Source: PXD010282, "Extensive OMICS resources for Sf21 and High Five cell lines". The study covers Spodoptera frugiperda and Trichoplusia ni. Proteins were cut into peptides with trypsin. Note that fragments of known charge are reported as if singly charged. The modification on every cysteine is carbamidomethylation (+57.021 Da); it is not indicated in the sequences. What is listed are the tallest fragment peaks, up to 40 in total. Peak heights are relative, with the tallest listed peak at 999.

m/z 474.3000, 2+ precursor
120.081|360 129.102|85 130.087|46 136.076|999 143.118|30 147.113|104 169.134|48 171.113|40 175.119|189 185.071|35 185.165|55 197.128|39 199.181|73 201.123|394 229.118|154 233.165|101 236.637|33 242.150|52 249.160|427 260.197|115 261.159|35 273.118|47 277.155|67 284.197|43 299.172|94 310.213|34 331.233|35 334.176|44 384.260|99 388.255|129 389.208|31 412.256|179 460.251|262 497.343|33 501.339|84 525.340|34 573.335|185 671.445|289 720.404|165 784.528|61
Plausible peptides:
1. YLGLIGAIK	99%
Theoretical neutral mass: 946.5852 Da
Precursor mass error: +0.3 ppm
Neutral mass: 946.585 Da
Order taken from the database: none
Fragment assignments:
147.11 → y1
260.20 → y2
331.23 → y3
388.26 → y4
501.34 → y5
671.45 → y7
784.53 → y8
277.16 → b2
334.18 → b3
129.10 → y1-H2O
130.09 → y1-NH3
249.16 → a2
143.12 → internal-LG-CO
171.11 → internal-LG
242.15 → internal-IGA
284.20 → internal-LGL
136.08 → imm. Y